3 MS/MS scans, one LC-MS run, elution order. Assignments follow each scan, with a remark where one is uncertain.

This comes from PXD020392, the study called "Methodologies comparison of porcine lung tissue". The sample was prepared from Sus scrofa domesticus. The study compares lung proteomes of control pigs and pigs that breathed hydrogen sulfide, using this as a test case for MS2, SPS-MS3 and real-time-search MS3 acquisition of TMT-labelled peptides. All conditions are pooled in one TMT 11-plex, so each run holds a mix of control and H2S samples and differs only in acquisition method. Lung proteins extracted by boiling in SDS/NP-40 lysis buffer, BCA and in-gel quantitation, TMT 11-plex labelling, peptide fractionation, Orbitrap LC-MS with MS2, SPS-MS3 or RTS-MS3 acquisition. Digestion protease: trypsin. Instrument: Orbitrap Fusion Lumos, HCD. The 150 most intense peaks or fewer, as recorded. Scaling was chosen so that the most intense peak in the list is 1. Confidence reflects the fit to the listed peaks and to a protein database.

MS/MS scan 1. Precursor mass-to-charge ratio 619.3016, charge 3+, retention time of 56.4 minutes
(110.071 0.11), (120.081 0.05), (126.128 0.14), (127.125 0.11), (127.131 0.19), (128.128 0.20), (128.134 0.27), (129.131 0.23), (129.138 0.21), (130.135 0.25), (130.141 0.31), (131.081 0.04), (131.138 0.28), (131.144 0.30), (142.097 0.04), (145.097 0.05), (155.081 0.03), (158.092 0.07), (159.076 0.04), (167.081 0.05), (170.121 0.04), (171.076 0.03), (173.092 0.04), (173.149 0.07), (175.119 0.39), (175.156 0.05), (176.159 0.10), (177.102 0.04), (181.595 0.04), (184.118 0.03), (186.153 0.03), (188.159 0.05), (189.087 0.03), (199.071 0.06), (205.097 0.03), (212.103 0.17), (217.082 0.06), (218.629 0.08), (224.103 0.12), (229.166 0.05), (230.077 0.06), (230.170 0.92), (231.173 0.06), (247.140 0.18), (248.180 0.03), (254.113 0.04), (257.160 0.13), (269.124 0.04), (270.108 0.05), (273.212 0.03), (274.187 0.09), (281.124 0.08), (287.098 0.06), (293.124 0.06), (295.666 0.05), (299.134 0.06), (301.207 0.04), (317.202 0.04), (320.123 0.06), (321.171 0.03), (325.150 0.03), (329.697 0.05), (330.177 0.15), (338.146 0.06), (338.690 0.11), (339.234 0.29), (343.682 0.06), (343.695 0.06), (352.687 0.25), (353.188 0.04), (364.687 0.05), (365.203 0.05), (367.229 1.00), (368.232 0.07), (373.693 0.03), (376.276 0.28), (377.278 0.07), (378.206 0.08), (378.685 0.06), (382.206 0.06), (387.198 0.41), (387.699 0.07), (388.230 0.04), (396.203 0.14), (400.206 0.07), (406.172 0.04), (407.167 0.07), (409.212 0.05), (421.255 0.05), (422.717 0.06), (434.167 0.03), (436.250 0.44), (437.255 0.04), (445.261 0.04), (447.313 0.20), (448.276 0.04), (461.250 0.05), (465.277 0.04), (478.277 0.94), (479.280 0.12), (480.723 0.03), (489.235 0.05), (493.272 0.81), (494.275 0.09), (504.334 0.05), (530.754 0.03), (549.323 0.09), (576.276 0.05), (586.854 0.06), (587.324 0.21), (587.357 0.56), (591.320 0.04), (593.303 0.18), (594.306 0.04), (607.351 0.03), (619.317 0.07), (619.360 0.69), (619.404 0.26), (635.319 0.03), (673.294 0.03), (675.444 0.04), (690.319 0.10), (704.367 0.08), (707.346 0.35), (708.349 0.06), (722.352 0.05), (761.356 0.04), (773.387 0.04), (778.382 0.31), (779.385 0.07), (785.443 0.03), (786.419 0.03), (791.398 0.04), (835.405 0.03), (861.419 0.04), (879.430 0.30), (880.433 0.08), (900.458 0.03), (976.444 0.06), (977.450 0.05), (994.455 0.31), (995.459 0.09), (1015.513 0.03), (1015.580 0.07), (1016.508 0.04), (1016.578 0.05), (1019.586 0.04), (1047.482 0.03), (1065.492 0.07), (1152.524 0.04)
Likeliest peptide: [TMT6plex]-HS[Dehydrated]GPNSADTANDGFVR (fairly high, 90%)
Formula: C75[13C]4H119N24[15N]O27
Precursor error: +1.0 ppm
Peak labels: 367.229 b1; 478.277 y4; 230.170 tag ion; 493.272 b3; 436.250 b2; 387.198 b6-H2O 2+; 175.119 y1; 707.346 y6; 778.382 y7; 994.455 y9; 130.141 reporter; 879.430 y8; 131.144 reporter; 339.234 a1; 131.138 reporter; 128.134 reporter; 130.135 reporter; 352.687 b5 2+; 129.131 reporter; 129.138 reporter; 128.128 reporter; 127.131 reporter; 593.303 y5; 247.140 b3 2+; 212.103 internal PN; 396.203 b6 2+; 126.128 reporter; 257.160 y2-NH3; 479.280 y4 iso1; 224.103 internal S[Dehydrated]GP; 110.071 H immonium; 127.125 reporter; 690.319 y6-NH3; 995.459 y9 iso1; 494.275 b3 iso1; 274.187 y2; 218.629 b2 2+; 880.433 y8 iso1; 704.367 b5; 281.124 internal PNS-H2O; 368.232 b1 iso1; 779.385 y7 iso1; 1065.492 y10; 387.699 b6-H2O 2+ iso1; 158.092 y1-NH3; 199.071 internal DT-H2O; 299.134 internal PNS; 338.146 internal S[Dehydrated]GPN; 231.173 tag ion iso1; 708.349 y6 iso1; 230.077 internal ND; 343.682 b5-H2O 2+; 422.717 b7-H2O 2+; 976.444 y9-H2O; 217.082 internal DT; 320.123 internal DGF; 287.098 internal NDG; 489.235 b8 2+; 977.450 y9-H2O iso1; 295.666 b4 2+; 421.255 y3; 461.250 y4-NH3; 576.276 y5-NH3; 145.097 internal TA-CO; 120.081 F immonium; 791.398 b6; 131.081 internal SA-CO; 159.076 internal SA; 353.188 b5 2+ iso1; 465.277 a3; 269.124 internal GPN; 437.255 b2 iso1; 773.387 b6-H2O; 761.356 y7-NH3; 594.306 y5 iso1; 1152.524 y11; 177.102 internal GF-CO; 173.092 internal TA; 861.419 y8-H2O; 530.754 b9-H2O 2+; 434.167 internal NDGF; 1047.482 y10-H2O; 189.087 internal DT-CO; 155.081 internal GP; 184.118 b1 2+; 480.723 b8-NH3 2+; 205.097 internal GF

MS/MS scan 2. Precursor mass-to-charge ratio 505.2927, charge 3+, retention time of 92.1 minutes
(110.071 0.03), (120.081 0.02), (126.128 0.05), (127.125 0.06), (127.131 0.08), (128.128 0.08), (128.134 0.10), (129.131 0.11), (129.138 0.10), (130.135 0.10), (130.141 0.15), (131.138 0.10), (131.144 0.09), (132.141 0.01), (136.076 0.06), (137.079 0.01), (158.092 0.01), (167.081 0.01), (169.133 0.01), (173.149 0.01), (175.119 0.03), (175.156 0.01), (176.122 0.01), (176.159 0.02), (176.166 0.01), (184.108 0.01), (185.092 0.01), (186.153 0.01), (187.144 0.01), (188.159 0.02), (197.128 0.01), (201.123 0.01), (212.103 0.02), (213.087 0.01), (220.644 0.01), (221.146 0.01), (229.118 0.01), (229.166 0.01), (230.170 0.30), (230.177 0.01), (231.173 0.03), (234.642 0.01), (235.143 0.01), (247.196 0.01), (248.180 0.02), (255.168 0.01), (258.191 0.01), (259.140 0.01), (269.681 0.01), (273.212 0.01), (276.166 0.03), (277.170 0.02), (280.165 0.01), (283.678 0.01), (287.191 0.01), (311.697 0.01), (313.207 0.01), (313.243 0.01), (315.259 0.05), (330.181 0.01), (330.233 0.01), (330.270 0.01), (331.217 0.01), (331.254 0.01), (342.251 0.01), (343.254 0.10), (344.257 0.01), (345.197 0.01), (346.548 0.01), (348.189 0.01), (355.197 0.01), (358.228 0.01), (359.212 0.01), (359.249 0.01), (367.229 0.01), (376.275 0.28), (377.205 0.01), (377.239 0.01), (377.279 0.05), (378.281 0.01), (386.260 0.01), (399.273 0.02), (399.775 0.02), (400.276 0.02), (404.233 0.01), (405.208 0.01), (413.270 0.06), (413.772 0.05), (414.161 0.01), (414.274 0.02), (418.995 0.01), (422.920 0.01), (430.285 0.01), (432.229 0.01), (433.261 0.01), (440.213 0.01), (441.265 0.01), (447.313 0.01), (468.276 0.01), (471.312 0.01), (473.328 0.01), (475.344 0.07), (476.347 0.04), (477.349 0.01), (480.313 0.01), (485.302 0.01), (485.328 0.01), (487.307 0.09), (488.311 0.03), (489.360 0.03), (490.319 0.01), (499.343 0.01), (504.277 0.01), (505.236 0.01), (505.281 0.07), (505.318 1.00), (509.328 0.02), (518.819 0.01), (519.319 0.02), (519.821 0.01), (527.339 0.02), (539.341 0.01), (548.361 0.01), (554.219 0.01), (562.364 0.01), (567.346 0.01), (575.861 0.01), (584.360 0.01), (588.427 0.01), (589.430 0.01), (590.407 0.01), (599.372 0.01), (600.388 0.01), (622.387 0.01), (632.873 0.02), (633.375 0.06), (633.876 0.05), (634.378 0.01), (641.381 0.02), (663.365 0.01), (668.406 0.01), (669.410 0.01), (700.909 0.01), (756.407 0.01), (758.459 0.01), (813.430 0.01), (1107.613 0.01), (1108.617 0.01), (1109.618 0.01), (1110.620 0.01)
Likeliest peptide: [TMT6plex]-IPSGGDGE[Dehydrated]TLK[TMT6plex] (medium, 75%) or [TMT6plex]-IPSGGDGET[Dehydrated]LK[TMT6plex] (very low, 15%)
Peak labels for the leading candidate: 230.170 tag ion; 376.275 y1; 130.141 reporter; 129.131 reporter; 131.138 reporter; 128.134 reporter; 130.135 reporter; 343.254 b1; 129.138 reporter; 131.144 reporter; 127.131 reporter; 128.128 reporter; 127.125 reporter; 126.128 reporter; 315.259 a1; 377.279 y1 iso1; 489.360 y2; 231.173 tag ion iso1; 509.328 b3-H2O; 527.339 b3; 641.381 b5; 584.360 b4; 590.407 y3; 359.249 y1-NH3; 758.459 y5; 756.407 b6; 499.343 a3; 344.257 b1 iso1; 132.141 reporter iso1; 287.191 y3-NH3 2+; 813.430 b7; 414.161 internal PSGGD; 378.281 y1 iso2

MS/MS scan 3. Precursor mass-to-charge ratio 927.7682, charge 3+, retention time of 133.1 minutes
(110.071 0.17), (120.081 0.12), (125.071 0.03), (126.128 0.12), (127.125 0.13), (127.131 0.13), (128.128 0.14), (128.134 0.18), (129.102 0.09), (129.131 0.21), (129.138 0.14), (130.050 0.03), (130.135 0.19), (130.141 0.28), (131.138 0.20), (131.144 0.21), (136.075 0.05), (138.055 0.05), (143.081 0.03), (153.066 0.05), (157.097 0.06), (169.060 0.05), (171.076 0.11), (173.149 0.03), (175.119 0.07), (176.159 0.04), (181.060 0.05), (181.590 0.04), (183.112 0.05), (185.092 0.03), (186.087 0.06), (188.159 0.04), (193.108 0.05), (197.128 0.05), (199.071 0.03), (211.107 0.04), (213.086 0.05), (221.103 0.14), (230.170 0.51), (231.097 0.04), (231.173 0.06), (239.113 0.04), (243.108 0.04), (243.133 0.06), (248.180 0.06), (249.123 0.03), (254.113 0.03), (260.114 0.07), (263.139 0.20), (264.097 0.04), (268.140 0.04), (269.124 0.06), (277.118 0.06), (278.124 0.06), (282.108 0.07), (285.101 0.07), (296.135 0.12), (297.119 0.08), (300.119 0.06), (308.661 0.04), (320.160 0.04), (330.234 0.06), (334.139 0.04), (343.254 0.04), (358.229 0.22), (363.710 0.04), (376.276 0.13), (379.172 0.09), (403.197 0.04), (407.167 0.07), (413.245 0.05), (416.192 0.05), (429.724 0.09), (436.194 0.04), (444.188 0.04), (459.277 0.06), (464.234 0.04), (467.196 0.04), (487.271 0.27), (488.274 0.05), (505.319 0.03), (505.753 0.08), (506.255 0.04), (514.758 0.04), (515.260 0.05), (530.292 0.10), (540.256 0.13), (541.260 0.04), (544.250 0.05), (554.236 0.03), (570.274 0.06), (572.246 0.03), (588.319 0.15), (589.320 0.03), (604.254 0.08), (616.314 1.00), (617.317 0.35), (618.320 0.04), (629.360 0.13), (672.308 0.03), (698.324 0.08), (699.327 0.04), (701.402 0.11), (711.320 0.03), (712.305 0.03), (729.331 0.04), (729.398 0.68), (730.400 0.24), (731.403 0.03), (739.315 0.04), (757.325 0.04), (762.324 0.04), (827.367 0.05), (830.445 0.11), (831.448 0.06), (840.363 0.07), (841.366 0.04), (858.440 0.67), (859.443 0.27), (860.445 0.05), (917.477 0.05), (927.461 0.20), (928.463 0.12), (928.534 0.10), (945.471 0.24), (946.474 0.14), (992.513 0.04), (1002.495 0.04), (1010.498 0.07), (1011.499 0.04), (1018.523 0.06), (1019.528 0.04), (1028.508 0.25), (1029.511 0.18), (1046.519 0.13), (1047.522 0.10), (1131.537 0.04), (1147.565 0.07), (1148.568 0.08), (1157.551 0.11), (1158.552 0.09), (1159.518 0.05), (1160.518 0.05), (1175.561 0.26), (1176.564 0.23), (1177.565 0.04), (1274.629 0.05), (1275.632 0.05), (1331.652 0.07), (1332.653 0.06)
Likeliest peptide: [TMT6plex]-QEELESTEVGVQGGAFEGTHM[Oxidation]GPF (high, 99%)
Formula: C117[13C]4H182N29[15N]O43S
Precursor error: +0.9 ppm
Peak labels: 616.314 b3; 729.398 b4; 858.440 b5; 230.170 tag ion; 617.317 b3 iso1; 130.141 reporter; 487.271 b2; 859.443 b5 iso1; 1175.561 b8; 1028.508 b7-H2O; 730.400 b4 iso1; 945.471 b6; 1176.564 b8 iso1; 358.229 b1; 129.131 reporter; 131.144 reporter; 263.139 y2; 131.138 reporter; 130.135 reporter; 128.134 reporter; 1029.511 b7-H2O iso1; 110.071 H immonium; 588.319 a3; 946.474 b6 iso1; 129.138 reporter; 221.103 internal TH-H2O; 128.128 reporter; 127.131 reporter; 1046.519 b7; 127.125 reporter; 540.256 y5-CH4SO; 296.135 internal GTH; 120.081 F immonium; 126.128 reporter; 701.402 a4; 1157.551 b8-H2O; 830.445 a5; 1047.522 b7 iso1; 129.102 internal VG-CO; 1158.552 b8-H2O iso1; 698.324 y7-CH4SO; 1148.568 a8 iso1; 604.254 y5; 1331.652 b10; 285.101 internal HM[Oxidation]; 1147.565 a8; 277.118 internal FE; 459.277 a2; 243.133 internal EL; 1332.653 b10 iso1; 157.097 internal VG; 278.124 internal GTH-H2O; 186.087 internal QG; 330.234 a1; 231.173 tag ion iso1; 831.448 a5 iso1; 1018.523 a7; 1160.518 y12-CH4SO iso1; 860.445 b5 iso2; 917.477 a6; 1275.632 b9 iso1; 827.367 y8-CH4SO; 213.086 internal TE-H2O; 488.274 b2 iso1; 1159.518 y12-CH4SO; 1274.629 b9; 231.097 internal TE; 1019.528 a7 iso1; 239.113 internal TH; 243.108 internal QGG; 762.324 y7; 699.327 y7-CH4SO iso1; 320.160 y3; 1177.565 b8 iso2; 541.260 y5-CH4SO iso1; 618.320 b3 iso2; 403.197 y4-CH4SO; 467.196 y4; 334.139 internal FEG; 589.320 a3 iso1; 249.123 internal FE-CO; 731.403 b4 iso2